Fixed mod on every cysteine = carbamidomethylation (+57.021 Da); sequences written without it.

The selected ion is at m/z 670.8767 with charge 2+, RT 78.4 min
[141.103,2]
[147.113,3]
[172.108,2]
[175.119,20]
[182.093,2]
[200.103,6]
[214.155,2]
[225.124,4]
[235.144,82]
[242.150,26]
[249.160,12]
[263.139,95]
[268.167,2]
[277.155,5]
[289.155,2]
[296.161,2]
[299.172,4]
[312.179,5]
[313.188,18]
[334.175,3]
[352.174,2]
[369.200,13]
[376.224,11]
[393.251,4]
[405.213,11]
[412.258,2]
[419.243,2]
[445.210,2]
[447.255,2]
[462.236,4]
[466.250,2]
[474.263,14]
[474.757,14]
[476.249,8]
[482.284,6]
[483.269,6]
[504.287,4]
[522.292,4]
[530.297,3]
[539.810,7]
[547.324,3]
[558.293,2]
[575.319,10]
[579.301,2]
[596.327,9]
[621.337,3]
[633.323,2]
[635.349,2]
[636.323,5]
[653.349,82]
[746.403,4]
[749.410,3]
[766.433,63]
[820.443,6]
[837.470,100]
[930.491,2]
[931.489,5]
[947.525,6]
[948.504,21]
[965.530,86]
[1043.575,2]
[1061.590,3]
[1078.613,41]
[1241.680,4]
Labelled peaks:
172.108,internal QA-CO
175.119,y(1)
200.103,internal QA
214.155,internal IQ-CO
235.144,a(2)
242.150,internal IQ
249.160,internal YI-CO
263.139,b(2)
277.155,internal YI
312.179,y(2)
313.188,internal IQA
352.174,y(3)-NH3
369.200,y(3)
376.224,b(3)
405.213,internal YIQ
419.243,y(8)^2
474.757,y(9)-NH3^2
476.249,internal YIQA
482.284,y(4)
483.269,y(9)^2
504.287,b(4)
539.810,y(10)^2
547.324,a(5)
558.293,b(5)-NH3
575.319,b(5)
579.301,y(5)-NH3
596.327,y(5)
621.337,y(11)^2
636.323,y(6)-NH3
653.349,y(6)
749.410,y(7)-NH3
766.433,y(7)
820.443,y(8)-NH3
837.470,y(8)
948.504,y(9)-NH3
965.530,y(9)
1061.590,y(10)-NH3
1078.613,y(10)
1241.680,y(11)
ID: VYIQAIGNLGHR (near certain, 99%)
Calculated monoisotopic mass: 1339.7361 Da
Matched intensity: 91%
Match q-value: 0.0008
Measured neutral mass: 1339.739 Da

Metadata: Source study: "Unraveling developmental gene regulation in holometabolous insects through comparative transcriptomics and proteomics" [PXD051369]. This sample is of Bombyx mori origin. Proteins were digested with trypsin. Tandem mass spectra were obtained on Orbitrap Exploris 480 by means of HCD fragmentation.